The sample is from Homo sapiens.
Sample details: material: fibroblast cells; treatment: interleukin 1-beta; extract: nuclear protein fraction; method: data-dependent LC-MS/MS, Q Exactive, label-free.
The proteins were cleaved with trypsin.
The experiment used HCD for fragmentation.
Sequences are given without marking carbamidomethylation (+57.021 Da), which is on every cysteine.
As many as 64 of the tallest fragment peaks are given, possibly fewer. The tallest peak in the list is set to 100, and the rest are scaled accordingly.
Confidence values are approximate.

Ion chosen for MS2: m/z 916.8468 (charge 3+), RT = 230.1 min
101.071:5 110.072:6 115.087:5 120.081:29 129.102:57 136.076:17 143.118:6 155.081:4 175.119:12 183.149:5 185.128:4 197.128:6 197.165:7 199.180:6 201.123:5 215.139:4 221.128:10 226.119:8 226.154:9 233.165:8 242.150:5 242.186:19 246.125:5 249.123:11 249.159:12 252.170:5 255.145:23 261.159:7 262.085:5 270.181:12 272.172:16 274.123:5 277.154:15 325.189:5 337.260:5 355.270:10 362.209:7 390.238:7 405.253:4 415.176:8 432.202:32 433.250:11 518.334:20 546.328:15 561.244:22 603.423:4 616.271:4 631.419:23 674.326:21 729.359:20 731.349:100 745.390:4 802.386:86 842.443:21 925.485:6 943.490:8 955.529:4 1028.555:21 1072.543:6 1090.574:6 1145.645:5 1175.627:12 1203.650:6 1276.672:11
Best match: LKLYLPKETCLITFLLAGIECPR
Certainty: secure, 99%
PTMs: only the fixed ones | Molecular formula: C127H210N30O33S2 | Calculated monoisotopic mass: 2747.5118 Da | Matched intensity: 73% | Backbone bonds with an ion: 14 of 22 | From protein: Staphylococcal nuclease domain-containing protein 1 (SND1, Q7KZF4) | Protein positions: 540-562 | Species: Homo sapiens | Measured neutral mass: 2747.519 Da | Stretches of unproven order: L1-K2, P6-I12
Identified fragments:
120.081,imm. F
136.076,imm. Y
175.119,y1
185.128,internal LA
197.128,internal IT-H2O
215.139,internal IT
221.128,internal TF-CO
226.154,internal PK
233.165,internal FL-CO
242.150,internal LAG
242.186,b2
246.125,internal CL-CO
249.123,internal TF
249.159,internal LY-CO
255.145,y2-NH3
261.159,internal FL
262.085,internal TC
272.172,y2
274.123,internal CL
277.154,internal LY
337.260,b3-H2O
355.270,b3
362.209,internal ITF
390.238,internal LYL
415.176,y3-NH3
432.202,y3
518.334,b4
561.244,y4
603.423,a5
616.271,internal PKETC
631.419,b5
674.326,y5
729.359,internal PKETCL
731.349,y6
802.386,y7
1028.555,y9
1175.627,y10
1276.672,y11